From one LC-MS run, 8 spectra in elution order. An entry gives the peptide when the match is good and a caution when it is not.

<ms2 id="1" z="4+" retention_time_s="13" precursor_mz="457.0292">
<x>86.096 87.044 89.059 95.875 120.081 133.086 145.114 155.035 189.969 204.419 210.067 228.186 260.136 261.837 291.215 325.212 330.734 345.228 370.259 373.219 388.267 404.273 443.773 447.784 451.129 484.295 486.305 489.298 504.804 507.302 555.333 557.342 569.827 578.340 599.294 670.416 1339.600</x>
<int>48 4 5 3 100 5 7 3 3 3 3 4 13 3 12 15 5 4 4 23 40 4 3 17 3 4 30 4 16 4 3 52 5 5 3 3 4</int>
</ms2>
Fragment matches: 291.215 is y1, 388.267 is y2, 330.734 is y3(2+), 404.273 is y4(2+), 447.784 is y5(2+), 504.804 is y6(2+), 578.340 is y7(2+), 260.136 is b1, 373.219 is b2, 486.305 is b3, 557.342 is b4, 670.416 is b5, 370.259 is y2-H2O, 569.827 is y7-NH3(2+), 345.228 is a2, 507.302 is int(SFK[iTRAQ4plex]), 86.096 is immonium L/I, 120.081 is immonium F
Interpretation: [iTRAQ4plex]-DLLALFNSFK[iTRAQ4plex]PK[iTRAQ4plex]
How sure: almost certain
Could also be: none

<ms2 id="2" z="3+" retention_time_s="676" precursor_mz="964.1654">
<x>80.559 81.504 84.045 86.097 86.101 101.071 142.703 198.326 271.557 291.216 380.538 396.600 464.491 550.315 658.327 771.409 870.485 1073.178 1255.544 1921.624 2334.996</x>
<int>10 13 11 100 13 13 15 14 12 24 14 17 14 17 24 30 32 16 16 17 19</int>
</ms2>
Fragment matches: 291.216 is y1, 550.315 is y4, 658.327 is b5, 771.409 is b6, 870.485 is b7, 84.045 is immonium E-H2O, 86.097 is immonium L/I, 101.071 is immonium Q
Interpretation: [iTRAQ4plex]-AEGQQLVNQAMGGILQDSINEMGAK[iTRAQ4plex]
How sure: about even
Could also be: none

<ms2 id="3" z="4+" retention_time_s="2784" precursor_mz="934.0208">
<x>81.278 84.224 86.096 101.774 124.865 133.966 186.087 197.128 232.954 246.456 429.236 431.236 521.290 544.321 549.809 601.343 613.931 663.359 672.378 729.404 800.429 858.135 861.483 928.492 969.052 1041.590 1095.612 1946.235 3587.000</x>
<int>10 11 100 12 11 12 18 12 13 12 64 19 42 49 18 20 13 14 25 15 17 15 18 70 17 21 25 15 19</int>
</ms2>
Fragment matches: 601.343 is y6, 672.378 is y7, 729.404 is y8, 1041.590 is y12, 521.290 is y12(2+), 186.087 is int(AGG), 86.096 is immonium L/I
Interpretation: [iTRAQ4plex]-K[iTRAQ4plex]DK[iTRAQ4plex]YSLAGGLLAAGAGGGGAAVAM[Oxidation]GVGVGVGAAAVGQR
How sure: about even
Could also be: none

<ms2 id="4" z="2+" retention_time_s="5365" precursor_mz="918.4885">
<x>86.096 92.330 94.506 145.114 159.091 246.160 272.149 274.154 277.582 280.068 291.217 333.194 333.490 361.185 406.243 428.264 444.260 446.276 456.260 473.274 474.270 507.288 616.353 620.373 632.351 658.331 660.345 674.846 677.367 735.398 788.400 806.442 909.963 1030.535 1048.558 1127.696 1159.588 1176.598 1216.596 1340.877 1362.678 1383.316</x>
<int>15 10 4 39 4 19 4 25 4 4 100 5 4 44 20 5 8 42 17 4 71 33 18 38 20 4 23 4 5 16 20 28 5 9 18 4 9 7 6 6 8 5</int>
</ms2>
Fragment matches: 291.217 is y1, 406.243 is y2, 507.288 is y3, 620.373 is y4, 735.398 is y5, 806.442 is y6, 1048.558 is y8, 1362.678 is y10, 274.154 is b1, 361.185 is b2, 474.270 is b3, 660.345 is b4, 788.400 is b5, 1030.535 is b7, 1216.596 is b9, 1159.588 is y9-NH3, 456.260 is b3-H2O, 246.160 is a1, 333.194 is a2, 446.276 is a3, 632.351 is a4, 909.963 is prec-NH3(2+), 86.096 is immonium L/I, 159.091 is immonium W
Interpretation: [iTRAQ4plex]-ESLWQELADITDK[iTRAQ4plex]
How sure: almost certain
Could also be: none

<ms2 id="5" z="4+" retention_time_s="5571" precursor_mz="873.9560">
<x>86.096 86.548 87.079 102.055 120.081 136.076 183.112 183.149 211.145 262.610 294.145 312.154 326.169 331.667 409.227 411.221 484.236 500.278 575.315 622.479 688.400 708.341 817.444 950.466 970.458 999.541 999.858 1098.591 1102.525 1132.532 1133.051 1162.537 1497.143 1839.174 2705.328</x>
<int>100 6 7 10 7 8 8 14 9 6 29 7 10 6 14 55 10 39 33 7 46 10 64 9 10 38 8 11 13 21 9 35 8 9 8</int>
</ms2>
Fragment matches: 999.541 is y15(2+), 575.315 is b4, 688.400 is b5, 817.444 is b6, 183.149 is int(LP-CO), 211.145 is int(LP), 86.096 is immonium L/I, 102.055 is immonium E, 120.081 is immonium F, 136.076 is immonium Y
Interpretation: [iTRAQ4plex]-TDTLIEYASLEDFQNSRQTTTYK[iTRAQ4plex]LPNR
How sure: about even
Could also be: none

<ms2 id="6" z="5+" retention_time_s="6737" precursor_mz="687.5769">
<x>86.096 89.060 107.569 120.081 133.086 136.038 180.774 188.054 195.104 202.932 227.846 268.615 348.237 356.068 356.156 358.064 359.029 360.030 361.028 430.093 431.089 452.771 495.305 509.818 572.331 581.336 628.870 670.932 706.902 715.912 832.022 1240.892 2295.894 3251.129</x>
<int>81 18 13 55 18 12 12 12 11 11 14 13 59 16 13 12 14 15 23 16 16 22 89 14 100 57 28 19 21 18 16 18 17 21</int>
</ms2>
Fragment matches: 348.237 is y2, 495.305 is y3, 452.771 is b6(2+), 581.336 is b9(2+), 572.331 is b9-H2O(2+), 628.870 is b10-H2O(2+), 715.912 is b12-H2O(2+), 356.156 is int(SPGN), 86.096 is immonium L/I, 120.081 is immonium F
Interpretation: [iTRAQ4plex]-K[iTRAQ4plex]VDSSVLGSLSSVPLTGFSFSPGNSSLFGK[iTRAQ4plex]
How sure: about even
Could also be: none

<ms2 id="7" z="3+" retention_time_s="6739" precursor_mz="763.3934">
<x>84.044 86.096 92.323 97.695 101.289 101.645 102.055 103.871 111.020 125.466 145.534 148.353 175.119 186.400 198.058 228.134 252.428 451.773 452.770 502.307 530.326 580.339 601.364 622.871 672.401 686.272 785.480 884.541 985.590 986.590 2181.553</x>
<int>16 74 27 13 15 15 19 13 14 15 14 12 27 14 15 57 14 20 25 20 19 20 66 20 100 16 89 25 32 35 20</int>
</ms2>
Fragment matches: no ion series assigned
Interpretation: no confident match

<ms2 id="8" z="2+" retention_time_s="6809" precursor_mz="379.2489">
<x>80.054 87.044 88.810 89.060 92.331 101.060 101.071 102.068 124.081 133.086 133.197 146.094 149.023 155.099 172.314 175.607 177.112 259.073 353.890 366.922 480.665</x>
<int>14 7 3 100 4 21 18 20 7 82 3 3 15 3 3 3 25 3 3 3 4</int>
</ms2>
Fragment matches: no ion series assigned
Interpretation: none found

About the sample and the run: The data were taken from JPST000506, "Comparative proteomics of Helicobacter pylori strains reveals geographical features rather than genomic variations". Recorded for this sample: organism: Helicobacter pylori. Proteins were digested with trypsin.